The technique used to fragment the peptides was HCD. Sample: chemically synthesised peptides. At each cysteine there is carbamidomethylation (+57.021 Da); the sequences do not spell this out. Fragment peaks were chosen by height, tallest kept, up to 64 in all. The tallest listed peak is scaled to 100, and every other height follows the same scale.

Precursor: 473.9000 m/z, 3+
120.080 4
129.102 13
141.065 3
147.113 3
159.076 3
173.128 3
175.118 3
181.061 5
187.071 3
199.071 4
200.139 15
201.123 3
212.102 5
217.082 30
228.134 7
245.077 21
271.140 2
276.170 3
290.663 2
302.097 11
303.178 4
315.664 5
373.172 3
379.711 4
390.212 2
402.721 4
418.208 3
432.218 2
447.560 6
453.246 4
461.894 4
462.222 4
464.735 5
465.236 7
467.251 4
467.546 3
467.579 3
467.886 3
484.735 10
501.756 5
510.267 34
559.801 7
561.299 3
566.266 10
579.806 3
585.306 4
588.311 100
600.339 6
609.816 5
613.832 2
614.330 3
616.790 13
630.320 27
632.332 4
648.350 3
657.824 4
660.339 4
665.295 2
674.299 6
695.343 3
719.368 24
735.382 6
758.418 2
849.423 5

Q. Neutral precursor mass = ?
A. 1418.678 Da = 3 × (m/z − 1.00728).

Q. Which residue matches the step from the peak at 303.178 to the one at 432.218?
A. Delta = 129.040; match: glutamate (E) (residue mass 129.043).

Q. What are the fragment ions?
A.
| m/z | ion |
|---|---|
| 175.118 | y1 +R |
| 303.178 | y3 +AG |
| 432.218 | y4 +E |
| 630.320 | y6 +PT |
| 315.664 | y6++ |
| 758.418 | y7 +K |
| 379.711 | y7++ |
| 453.246 | y8++ +F |
| 510.267 | y9++ +N |
| 559.801 | y10++ +V |
| 588.311 | y11++ +G |
| 245.077 | b2 +DE |
| 302.097 | b3 +G |
| 501.756 | y9-NH3++ |
| 217.082 | a2 |
| 159.076 | internal EG-CO |
| 187.071 | internal EG |
| 271.140 | internal GVN |
| 276.170 | internal FK |
| 390.212 | internal NFK |
| 418.208 | internal GVNF |
| 120.080 | F immonium |

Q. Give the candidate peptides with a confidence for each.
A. DEGVNFKPTEAGR
Posterior probability: 99%